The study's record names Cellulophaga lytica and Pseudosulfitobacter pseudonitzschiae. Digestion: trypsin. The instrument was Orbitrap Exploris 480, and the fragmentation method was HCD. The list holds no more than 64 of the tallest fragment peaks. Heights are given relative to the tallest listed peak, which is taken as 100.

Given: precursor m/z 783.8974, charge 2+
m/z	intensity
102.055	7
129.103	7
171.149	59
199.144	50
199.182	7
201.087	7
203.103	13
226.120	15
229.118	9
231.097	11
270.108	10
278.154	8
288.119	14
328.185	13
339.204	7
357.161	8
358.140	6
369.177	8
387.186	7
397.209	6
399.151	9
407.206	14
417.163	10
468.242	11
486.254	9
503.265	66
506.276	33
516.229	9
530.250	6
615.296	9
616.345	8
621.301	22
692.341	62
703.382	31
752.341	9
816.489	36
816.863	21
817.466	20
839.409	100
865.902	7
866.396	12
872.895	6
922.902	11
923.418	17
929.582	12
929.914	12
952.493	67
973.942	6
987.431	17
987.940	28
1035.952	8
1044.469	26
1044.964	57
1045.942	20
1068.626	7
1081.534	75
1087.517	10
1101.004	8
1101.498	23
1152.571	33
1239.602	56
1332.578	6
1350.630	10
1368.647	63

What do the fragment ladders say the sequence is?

Precursor (2+) at m/z 783.8974: neutral mass 1565.780 Da.

y ions, from the C-terminus, starting at water plus a proton (19.018):
y(n) 407.206: +388.188 = an unresolved gap
y(n) 506.276: +99.070 = V
y(n) 621.301: +115.025 = D
y(n) 692.341: +71.040 = A
y(n) 839.409: +147.068 = F
y(n) 952.493: +113.084 = L/I
y(n) 1081.534: +129.041 = E
y(n) 1152.571: +71.037 = A
y(n) 1239.602: +87.031 = S
y(n) 1368.647: +129.045 = E
Beyond the last y ion, up to the whole peptide (MH+): 198.14 = a mass that would fit V + V

b ions in order from the N-terminus, measured from a proton (1.007):
b2 199.144: +198.137 = a mass that would fit V + V
b3 328.185: +129.041 = E
b5 486.254: +158.069 = perhaps A + S, or G + T (order unknown)
b6 615.296: +129.042 = E

From these steps alone: [198.137]ESAELFADV[388.188]. I and L are not distinguished.

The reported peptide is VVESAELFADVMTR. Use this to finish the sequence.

198.137: VV, 198.137 by calculation
388.188: MTR, 388.189 by calculation
Calculated mass 1565.776 Da; observed 1565.780 Da.

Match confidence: 99%
Peak assignments: 839.41: y7 | 1081.53: y9 | 952.49: y8 | 1368.65: y12 | 692.34: y6 | 171.15: a2 | 1239.60: y11 | 199.14: b2 | 506.28: y4 | 1152.57: y10 | 621.30: y5 | 407.21: y3 | 288.12: int ESA | 328.19: b3 | 468.24: b5-H2O | 270.11: int ESA-H2O | 417.16: int ESAE | 1350.63: y12-H2O | 229.12: int VE | 615.30: b6 | 486.25: b5 | 201.09: int AE | 387.19: int VESA | 102.06: E immonium | 397.21: b4-H2O